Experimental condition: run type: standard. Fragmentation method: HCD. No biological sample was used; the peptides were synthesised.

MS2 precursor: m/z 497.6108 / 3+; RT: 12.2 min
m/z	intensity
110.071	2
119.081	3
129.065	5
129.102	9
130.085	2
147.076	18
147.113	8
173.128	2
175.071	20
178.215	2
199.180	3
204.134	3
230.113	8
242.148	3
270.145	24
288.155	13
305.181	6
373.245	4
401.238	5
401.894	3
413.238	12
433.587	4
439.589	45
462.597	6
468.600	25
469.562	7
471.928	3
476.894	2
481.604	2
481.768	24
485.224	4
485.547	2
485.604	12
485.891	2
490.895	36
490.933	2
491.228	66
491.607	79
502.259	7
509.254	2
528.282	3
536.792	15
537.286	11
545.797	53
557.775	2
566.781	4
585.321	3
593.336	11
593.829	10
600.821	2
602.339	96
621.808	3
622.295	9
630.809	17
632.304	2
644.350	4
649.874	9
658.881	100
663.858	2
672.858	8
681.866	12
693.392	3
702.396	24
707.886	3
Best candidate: SSLIQHQRVHTGK
Estimated probability: 0.99
PTMs: none
Calculated mass: 1489.8114 Da
Precursor mass error: -0.5 ppm
Bond coverage: 9 of 12
Observed mass: 1489.811 Da
Residues whose order the peaks leave open: Q7-H10
What each peak is:
110.071	2	immonium H
119.081	3	unassigned
129.065	5	unassigned
129.102	9	y1-H2O
130.085	2	y1-NH3
147.076	18	a2
147.113	8	y1
173.128	2	unassigned
175.071	20	b2
178.215	2	unassigned
199.180	3	unassigned
204.134	3	y2
230.113	8	unassigned
242.148	3	internal-IQ
270.145	24	b3-H2O
288.155	13	b3
305.181	6	y3
373.245	4	a4
401.238	5	b4
401.894	3	y10^3
413.238	12	y7^2
433.587	4	unassigned
439.589	45	y11^3
462.597	6	unassigned
468.600	25	y12^3
469.562	7	unassigned
471.928	3	unassigned
476.894	2	unassigned
481.604	2	unassigned
481.768	24	y8^2
485.224	4	unassigned
485.547	2	unassigned
485.604	12	unassigned
485.891	2	unassigned
490.895	36	unassigned
490.933	2	unassigned
491.228	66	unassigned
491.607	79	p-H2O^3
502.259	7	unassigned
509.254	2	unassigned
528.282	3	unassigned
536.792	15	y9-H2O^2
537.286	11	y9-NH3^2
545.797	53	y9^2
557.775	2	unassigned
566.781	4	unassigned
585.321	3	unassigned
593.336	11	y10-H2O^2
593.829	10	b10^2
600.821	2	unassigned
602.339	96	y10^2
621.808	3	unassigned
622.295	9	unassigned
630.809	17	unassigned
632.304	2	unassigned
644.350	4	b11^2
649.874	9	y11-H2O^2
658.881	100	y11^2
663.858	2	b12-H2O^2
672.858	8	b12^2
681.866	12	unassigned
693.392	3	y12-H2O^2
702.396	24	y12^2
707.886	3	unassigned